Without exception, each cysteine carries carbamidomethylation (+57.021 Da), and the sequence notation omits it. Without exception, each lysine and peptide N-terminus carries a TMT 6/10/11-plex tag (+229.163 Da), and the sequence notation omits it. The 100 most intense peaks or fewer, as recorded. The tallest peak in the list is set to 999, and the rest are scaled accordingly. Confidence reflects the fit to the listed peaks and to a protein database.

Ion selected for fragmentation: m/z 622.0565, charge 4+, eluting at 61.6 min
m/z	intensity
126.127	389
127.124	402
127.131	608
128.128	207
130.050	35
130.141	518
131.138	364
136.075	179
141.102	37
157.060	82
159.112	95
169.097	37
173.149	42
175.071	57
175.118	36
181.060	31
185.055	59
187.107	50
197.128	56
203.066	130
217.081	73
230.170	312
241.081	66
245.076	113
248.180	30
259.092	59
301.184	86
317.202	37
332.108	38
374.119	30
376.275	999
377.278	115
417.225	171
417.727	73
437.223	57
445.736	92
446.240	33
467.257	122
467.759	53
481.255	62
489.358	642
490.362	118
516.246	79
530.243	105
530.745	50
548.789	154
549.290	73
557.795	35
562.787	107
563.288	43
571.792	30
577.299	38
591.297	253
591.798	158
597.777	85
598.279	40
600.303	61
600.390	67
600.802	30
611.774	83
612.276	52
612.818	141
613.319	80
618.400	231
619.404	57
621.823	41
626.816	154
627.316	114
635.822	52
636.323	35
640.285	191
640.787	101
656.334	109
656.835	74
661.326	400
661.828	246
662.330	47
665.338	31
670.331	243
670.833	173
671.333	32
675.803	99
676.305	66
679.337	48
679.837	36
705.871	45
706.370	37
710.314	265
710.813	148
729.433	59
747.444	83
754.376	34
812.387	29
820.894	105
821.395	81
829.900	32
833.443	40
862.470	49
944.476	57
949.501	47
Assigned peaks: 376.275 is y1 | 489.358 is y2 | 618.400 is y3 | 747.444 is y4 | 862.470 is y5 | 949.501 is y6 | 317.202 is b1 | 301.184 is b3^2+ | 530.243 is b7^2+ | 611.774 is b8^2+ | 640.285 is b9^2+ | 675.803 is b10^2+ | 600.390 is y3-H2O | 729.433 is y4-H2O | 833.443 is b5-H3PO4 | 417.225 is b5-H3PO4^2+ | 445.736 is b6-H3PO4^2+ | 481.255 is b7-H3PO4^2+ | 562.787 is b8-H3PO4^2+ | 591.297 is b9-H3PO4^2+ | 626.816 is b10-H3PO4^2+ | 670.331 is b11-H3PO4^2+ | 710.314 is b11-H2O^2+ | 820.894 is b14-H3PO4^2+ | 159.112 is internal SV-CO | 169.097 is internal SV-H2O | 175.071 is internal SD-CO | 185.055 is internal SD-H2O | 187.107 is internal SV | 203.066 is internal SD | 217.081 is internal DE-CO | 241.081 is internal EE-H2O | 245.076 is internal DE | 259.092 is internal EE | 332.108 is internal SDE | 374.119 is internal DEE | 136.075 is immonium Y | 230.170 is tag ion | 126.127 is reporter | 127.124 is reporter | 127.131 is reporter | 128.128 is reporter | 130.141 is reporter | 131.138 is reporter | 377.278 is y1 iso1 | 417.727 is b5-H3PO4^2+ iso1 | 446.240 is b6-H3PO4^2+ iso1 | 490.362 is y2 iso1 | 530.745 is b7^2+ iso1 | 563.288 is b8-H3PO4^2+ iso1 | 591.798 is b9-H3PO4^2+ iso1 | 612.276 is b8^2+ iso1 | 619.404 is y3 iso1 | 627.316 is b10-H3PO4^2+ iso1 | 640.787 is b9^2+ iso1 | 670.833 is b11-H3PO4^2+ iso1 | 671.333 is b11-H3PO4^2+ iso2 | 676.305 is b10^2+ iso1 | 710.813 is b11-H2O^2+ iso1 | 821.395 is b14-H3PO4^2+ iso1
Rank 1: SQRYS[Phospho]GAYGASVSDEELK
Confidence: almost certain
Alternative assignments: none
Mods: phosphorylation on S5 | Calculated monoisotopic mass: 2484.1939 Da | Mass error: +1.2 ppm | Share of listed intensity explained: 77% | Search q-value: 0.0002 | Protein match: MICOS complex subunit MIC19 (CHCHD3, Q9NX63) | Position in protein: 46-63 | Protein's organism: Homo sapiens | Order not fixed by the main ion series: Q2-R3, Y4-A7, S11-V12

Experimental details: Sample: Homo sapiens. Proteins were proteolysed with trypsin. The experiment used Q Exactive as its mass spectrometer.